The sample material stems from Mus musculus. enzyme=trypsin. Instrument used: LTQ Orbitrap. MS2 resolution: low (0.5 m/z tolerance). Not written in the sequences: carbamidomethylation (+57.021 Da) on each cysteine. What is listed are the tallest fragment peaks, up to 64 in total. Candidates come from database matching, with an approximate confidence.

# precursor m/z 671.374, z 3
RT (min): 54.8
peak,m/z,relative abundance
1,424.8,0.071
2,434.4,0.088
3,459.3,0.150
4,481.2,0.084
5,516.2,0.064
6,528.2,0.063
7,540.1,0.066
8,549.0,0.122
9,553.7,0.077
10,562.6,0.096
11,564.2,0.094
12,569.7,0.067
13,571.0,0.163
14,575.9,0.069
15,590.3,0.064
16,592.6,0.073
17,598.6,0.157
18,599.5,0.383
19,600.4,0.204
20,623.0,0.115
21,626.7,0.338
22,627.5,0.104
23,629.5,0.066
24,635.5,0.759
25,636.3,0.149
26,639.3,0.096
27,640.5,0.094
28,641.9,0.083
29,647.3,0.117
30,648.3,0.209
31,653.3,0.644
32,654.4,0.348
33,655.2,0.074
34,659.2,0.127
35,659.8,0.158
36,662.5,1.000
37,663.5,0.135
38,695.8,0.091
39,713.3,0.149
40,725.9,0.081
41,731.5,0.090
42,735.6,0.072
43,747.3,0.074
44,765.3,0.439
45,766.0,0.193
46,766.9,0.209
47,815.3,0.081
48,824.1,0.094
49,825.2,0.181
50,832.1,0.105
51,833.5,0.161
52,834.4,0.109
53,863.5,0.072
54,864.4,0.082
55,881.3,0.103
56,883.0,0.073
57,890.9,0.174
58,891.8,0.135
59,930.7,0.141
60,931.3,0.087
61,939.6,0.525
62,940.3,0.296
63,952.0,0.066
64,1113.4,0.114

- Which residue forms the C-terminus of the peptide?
  Lysine, K.

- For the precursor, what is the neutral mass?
  The expression (m/z − 1.00728) × 3 evaluates to 2011.100 Da.

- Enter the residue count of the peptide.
  Peptide length = 17 residues.

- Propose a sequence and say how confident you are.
  K[Label:13C(6)]PDQIFQSYK[Label:13C(6)]PGEVMVK[Label:13C(6)] 0.99

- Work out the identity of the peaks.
  y16^3 626.7
y11^2 639.3
y12^2 713.3
b6 735.6
y7 765.3
b13^2 766.0
b14^2 815.3
y14^2 833.5
b7 863.5
b15^2 881.3
y15^2 890.9
b16^2 or y16-H2O^2 930.7
y16^2 939.6
b9 1113.4